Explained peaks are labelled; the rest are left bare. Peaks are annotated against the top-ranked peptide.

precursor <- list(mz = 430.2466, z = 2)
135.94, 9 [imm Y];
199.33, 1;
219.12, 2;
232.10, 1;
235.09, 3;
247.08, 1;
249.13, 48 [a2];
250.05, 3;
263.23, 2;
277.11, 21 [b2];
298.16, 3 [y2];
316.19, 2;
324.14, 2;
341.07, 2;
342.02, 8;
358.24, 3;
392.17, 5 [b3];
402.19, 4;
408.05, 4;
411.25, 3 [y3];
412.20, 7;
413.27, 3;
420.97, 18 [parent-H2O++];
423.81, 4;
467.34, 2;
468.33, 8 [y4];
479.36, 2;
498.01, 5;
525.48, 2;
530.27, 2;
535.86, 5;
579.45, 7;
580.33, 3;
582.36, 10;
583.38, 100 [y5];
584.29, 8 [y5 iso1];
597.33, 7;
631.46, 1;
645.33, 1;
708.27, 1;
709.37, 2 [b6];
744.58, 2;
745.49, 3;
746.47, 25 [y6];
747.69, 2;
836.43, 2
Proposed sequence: LYDGLFK[+4.0251] (0.99)
Precursor error: -0.3 ppm; Bond coverage: 6 of 6; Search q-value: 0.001; Protein's organism: Homo sapiens; Order taken from the database: none

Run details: Source organism: Homo sapiens. Sample details: strain: Flp-In T-REx 293; material: cells; time: 3 h induction. For digestion, trypsin was used. Acquisition instrument: LTQ Orbitrap Elite. The fragment scans are low resolution (about ±0.5 m/z).